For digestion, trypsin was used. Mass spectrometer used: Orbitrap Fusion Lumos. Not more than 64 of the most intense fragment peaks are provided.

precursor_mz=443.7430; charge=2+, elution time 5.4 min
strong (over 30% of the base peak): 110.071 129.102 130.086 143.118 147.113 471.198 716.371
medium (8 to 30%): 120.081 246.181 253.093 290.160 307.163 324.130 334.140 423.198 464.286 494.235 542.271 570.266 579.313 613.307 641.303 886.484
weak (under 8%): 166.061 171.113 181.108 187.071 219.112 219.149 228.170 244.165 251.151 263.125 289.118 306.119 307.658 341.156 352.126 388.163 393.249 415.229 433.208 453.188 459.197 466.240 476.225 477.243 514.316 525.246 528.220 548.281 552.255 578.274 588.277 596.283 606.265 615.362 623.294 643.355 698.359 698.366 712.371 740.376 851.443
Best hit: GIHDAFVK
Match confidence: very high
Could also be: none
PTMs: none
Elemental formula: C41H63N11O11
Calculated monoisotopic mass: 885.4709 Da
Intensity explained: 81%
Bond coverage: 7 of 7
Observed mass: 885.471 Da
Fragment ions: 110.07 immonium H; 120.08 immonium F; 129.10 y1-18; 130.09 y1-17; 143.12 a2; 147.11 y1; 171.11 b2; 187.07 internal DA; 219.11 internal AF; 228.17 y2-18; 246.18 y2; 251.15 internal IH; 253.09 internal HD; 290.16 y5^2; 324.13 internal HDA; 334.14 internal DAF; 393.25 y3; 415.23 y7^2; 423.20 b4; 433.21 internal DAFV; 464.29 y4; 466.24 a5; 471.20 internal HDAF; 476.23 b5-18; 494.24 b5; 579.31 y5; 613.31 a6; 623.29 b6-18; 641.30 b6; 698.36 y6-18; 716.37 y6; 740.38 b7